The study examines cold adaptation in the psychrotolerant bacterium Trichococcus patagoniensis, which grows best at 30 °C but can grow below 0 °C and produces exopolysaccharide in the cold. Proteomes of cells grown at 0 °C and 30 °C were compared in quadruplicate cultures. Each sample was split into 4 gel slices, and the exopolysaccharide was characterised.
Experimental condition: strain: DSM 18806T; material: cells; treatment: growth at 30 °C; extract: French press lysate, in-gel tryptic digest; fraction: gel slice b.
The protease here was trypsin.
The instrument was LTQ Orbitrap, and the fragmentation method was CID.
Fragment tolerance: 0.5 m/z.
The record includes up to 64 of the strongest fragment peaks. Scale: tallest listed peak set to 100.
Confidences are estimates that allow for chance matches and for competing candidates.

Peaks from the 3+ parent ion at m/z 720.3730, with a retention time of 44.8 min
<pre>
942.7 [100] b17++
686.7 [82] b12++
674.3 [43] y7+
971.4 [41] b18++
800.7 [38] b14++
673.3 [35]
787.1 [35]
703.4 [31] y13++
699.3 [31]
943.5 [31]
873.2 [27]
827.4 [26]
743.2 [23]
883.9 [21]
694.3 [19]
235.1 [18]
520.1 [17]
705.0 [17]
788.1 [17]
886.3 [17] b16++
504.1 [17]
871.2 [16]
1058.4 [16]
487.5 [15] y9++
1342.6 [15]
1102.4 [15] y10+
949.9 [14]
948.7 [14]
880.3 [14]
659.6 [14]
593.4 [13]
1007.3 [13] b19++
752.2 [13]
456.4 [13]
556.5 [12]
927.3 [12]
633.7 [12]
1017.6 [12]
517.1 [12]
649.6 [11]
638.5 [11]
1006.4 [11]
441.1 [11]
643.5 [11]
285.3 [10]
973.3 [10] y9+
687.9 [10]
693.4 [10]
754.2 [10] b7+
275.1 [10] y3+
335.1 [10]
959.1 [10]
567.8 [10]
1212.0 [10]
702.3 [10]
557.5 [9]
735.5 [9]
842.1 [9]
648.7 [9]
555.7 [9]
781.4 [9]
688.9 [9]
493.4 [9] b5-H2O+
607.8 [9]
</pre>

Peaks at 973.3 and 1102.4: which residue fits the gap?
The separation is 129.1, consistent with glutamate (E) at residue mass 129.0.

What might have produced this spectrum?
RAVALENATMEWIDGNLGAK, 0.99

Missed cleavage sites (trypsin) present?
1, C-terminal to R1.

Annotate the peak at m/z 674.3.
The m/z 674.3 peak is y7+, meaning the last 7 residues (DGNLGAK), charge 1+.

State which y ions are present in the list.
y3, y7, y9, y10 and y13.